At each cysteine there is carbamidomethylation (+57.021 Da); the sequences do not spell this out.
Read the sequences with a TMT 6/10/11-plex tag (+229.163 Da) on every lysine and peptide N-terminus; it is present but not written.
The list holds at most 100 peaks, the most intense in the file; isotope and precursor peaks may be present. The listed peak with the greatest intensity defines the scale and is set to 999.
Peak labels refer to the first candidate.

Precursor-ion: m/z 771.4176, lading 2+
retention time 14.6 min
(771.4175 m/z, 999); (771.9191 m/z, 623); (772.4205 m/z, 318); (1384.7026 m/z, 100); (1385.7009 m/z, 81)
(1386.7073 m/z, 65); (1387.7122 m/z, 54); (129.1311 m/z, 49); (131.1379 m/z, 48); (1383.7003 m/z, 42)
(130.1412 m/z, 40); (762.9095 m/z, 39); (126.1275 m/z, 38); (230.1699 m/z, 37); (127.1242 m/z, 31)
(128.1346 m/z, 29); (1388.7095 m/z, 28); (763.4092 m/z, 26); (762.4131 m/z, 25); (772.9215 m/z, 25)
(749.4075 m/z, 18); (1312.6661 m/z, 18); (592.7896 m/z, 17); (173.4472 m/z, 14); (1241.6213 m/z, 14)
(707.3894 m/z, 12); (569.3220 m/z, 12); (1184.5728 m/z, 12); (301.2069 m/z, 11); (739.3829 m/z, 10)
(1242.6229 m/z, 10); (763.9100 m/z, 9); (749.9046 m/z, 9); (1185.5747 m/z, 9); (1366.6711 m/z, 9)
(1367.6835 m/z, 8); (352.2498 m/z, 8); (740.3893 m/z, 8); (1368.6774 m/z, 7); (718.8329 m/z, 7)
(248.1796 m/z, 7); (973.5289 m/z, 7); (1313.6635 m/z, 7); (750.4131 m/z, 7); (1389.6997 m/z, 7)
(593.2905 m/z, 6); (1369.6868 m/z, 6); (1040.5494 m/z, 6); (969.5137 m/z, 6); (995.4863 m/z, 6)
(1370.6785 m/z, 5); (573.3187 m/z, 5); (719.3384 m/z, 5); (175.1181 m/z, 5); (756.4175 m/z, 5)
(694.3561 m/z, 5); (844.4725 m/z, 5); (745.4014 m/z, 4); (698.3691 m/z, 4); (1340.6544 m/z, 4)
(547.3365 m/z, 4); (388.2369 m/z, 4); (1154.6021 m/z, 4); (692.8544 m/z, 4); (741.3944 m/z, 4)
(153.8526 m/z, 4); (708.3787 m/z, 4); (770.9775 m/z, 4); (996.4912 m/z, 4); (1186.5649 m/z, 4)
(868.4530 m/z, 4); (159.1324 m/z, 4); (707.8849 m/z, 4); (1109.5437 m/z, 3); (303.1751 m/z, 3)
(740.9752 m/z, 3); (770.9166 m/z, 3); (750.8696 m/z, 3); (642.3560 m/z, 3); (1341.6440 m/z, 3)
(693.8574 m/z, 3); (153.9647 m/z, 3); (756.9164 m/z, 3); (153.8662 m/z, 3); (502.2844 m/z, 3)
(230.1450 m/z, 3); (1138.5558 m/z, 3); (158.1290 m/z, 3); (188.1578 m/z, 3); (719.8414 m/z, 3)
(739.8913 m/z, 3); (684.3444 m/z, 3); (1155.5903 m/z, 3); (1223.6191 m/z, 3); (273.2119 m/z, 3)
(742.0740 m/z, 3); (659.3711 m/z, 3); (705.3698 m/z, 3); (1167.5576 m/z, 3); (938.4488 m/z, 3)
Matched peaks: 547.34 (y3 +NGK), 698.37 (y4 +E[+21.9819]), 868.45 (y6 +AV), 969.51 (y7 +T), 1040.55 (y8 +A), 1154.60 (y9 +N), 1241.62 (y10 +S), 301.21 (b1 +A), 388.24 (b2 +S), 502.28 (b3 +N), 573.32 (b4 +A), 745.40 (b6 +TA), 844.47 (b7 +V), 995.49 (b8 +E[+21.9819]), 1109.54 (b9 +N), 1223.62 (y10-H2O), 273.21 (a1), 762.41 (prec-H2O²⁺), 762.91 (prec-NH3²⁺), 771.42 (prec²⁺), 230.17 (whole tag), 126.13 (reporter ion), 127.12 (reporter ion), 128.13 (reporter ion), 129.13 (reporter ion), 130.14 (reporter ion), 131.14 (reporter ion), 763.41 (prec-NH3²⁺ M+1), 763.91 (prec-NH3²⁺ M+2), 771.92 (prec²⁺ M+1), 772.42 (prec²⁺ M+2), 772.92 (prec²⁺ M+3), 996.49 (b8 M+1), 1242.62 (y10 M+1)
Best match: ASNATAVENGK + a sodium ion in place of a proton (+21.982 Da) (site open) [probable, 90%]
From protein: ACT domain-containing protein ACR11 (ACR11, Q9FZ47)
Position in protein: 60-70
Observed mass: 1540.821 Da

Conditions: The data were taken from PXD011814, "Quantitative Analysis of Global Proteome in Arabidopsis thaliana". Origin (species): Arabidopsis thaliana. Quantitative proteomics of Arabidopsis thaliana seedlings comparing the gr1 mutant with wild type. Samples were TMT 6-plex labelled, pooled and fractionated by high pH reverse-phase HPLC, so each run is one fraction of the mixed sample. Cleavage enzyme: trypsin. The fragmentation method was HCD, and the measurements were made on Q Exactive.